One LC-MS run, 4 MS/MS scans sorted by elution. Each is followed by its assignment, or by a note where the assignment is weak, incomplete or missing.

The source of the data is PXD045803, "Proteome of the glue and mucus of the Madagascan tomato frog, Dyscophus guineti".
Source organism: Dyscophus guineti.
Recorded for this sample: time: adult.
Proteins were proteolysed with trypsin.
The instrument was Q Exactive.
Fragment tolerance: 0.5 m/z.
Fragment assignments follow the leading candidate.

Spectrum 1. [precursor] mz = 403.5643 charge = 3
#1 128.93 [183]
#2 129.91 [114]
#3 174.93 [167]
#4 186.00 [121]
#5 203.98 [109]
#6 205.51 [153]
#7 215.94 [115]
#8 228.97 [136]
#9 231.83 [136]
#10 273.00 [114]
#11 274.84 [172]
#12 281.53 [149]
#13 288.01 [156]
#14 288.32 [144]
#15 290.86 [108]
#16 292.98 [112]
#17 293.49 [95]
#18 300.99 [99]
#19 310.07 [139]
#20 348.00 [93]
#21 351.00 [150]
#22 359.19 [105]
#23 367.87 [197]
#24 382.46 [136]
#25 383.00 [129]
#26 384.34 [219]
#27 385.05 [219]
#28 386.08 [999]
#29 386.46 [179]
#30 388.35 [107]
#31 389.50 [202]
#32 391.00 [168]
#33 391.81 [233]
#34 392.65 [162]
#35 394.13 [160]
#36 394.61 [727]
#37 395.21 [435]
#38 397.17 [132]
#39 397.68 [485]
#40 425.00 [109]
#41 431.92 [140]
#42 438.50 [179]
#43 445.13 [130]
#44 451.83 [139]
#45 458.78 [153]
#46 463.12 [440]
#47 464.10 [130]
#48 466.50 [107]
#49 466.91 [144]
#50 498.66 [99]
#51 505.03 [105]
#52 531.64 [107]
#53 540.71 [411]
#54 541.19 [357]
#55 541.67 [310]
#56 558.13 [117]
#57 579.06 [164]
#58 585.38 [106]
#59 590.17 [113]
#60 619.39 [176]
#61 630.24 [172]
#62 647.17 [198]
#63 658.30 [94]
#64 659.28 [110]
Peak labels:
y4: 463.12
y5++ +V: 281.53
y6 +G: 619.39
y6++: 310.07
y10++: 540.71
b5: 590.17
b6 +G: 647.17
b4-H2O: 386.08
b10++ or y10-H2O++: 531.64
precursor-H2O+++: 397.68
y4 isotope: 464.10
Candidates:
#1 KAFGWGVSTKK: 0.99
Elemental formula: C57H89N15O14
Error: -0.2 ppm
Explained intensity: 28%
Backbone bonds with an ion: 4 of 10
Residues whose order the peaks leave open: A2-W5, S8-K11

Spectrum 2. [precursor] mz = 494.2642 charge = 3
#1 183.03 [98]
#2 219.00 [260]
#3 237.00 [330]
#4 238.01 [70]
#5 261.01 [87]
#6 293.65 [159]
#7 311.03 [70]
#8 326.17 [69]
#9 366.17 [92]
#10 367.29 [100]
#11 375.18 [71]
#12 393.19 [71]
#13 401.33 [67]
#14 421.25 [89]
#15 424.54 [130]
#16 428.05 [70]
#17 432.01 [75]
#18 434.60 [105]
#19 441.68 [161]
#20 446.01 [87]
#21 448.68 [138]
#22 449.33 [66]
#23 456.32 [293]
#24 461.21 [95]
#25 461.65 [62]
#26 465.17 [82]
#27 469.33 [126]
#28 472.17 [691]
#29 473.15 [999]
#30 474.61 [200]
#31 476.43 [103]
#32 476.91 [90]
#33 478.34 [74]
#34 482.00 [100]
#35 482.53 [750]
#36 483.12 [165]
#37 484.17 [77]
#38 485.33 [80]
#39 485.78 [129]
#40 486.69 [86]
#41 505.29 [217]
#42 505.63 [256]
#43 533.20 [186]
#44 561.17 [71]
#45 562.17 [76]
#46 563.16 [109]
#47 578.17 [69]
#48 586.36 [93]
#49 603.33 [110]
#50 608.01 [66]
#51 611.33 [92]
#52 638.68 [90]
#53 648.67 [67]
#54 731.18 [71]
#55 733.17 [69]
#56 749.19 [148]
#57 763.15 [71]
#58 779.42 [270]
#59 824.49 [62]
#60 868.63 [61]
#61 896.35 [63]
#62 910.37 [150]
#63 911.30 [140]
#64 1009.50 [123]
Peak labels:
y2 +NK: 261.01
y4 +PN: 472.17
y4++: 237.00
y8++: 461.21
b5: 561.17
b7 +TS: 749.19
b8 +F: 896.35
b8++: 448.68
b9 +L: 1009.50
b9++: 505.63
y7-H2O++: 401.33
Candidates:
#1 GKEFVTSFLPNNK: 0.99
Elemental formula: C68H105N17O20
Error: -0.9 ppm
Explained intensity: 22%
Backbone bonds with an ion: 5 of 12
Residues whose order the peaks leave open: G1-V5, T6-S7, P10-N11, N12-K13

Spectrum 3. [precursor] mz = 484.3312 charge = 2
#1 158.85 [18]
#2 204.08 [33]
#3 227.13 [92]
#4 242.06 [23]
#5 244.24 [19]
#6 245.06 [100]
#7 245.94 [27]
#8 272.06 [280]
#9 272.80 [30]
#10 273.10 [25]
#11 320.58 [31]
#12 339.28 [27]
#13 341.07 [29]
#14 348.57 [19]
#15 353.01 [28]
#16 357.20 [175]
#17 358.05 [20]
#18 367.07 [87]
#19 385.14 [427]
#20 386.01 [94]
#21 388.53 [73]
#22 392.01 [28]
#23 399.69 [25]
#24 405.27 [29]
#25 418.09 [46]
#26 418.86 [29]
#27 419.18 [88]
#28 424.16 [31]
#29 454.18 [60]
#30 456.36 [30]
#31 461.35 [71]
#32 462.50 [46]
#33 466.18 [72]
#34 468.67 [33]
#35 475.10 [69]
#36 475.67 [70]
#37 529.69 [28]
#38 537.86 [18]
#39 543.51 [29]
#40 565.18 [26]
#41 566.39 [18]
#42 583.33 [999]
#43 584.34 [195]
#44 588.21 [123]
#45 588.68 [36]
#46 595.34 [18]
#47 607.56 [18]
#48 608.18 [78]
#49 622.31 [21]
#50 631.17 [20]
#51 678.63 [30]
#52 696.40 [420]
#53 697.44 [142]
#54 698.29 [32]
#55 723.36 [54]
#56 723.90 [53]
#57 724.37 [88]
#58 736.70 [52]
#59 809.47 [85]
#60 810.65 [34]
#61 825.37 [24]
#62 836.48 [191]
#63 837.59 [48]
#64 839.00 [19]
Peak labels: none made
Candidates: unknown

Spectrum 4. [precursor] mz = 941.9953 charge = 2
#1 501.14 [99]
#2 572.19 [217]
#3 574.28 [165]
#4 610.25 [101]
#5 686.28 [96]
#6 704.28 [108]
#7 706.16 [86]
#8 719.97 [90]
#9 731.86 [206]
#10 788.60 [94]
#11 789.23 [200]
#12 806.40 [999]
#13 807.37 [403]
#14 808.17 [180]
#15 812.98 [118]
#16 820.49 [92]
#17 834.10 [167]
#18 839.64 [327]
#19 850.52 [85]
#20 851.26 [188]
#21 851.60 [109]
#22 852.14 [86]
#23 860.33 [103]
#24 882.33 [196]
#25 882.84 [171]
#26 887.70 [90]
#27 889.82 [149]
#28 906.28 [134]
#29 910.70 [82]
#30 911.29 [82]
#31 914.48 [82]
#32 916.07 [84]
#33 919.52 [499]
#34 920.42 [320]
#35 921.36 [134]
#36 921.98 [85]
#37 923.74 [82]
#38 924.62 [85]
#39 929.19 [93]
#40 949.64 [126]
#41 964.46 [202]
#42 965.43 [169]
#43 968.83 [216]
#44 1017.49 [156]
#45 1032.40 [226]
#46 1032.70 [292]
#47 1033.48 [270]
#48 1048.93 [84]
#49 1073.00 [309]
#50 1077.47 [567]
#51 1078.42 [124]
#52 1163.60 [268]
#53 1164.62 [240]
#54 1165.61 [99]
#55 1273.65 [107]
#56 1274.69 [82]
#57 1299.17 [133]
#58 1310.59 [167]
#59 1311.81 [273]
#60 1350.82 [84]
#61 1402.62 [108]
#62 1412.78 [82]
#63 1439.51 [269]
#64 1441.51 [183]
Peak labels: none made
Candidates: unidentified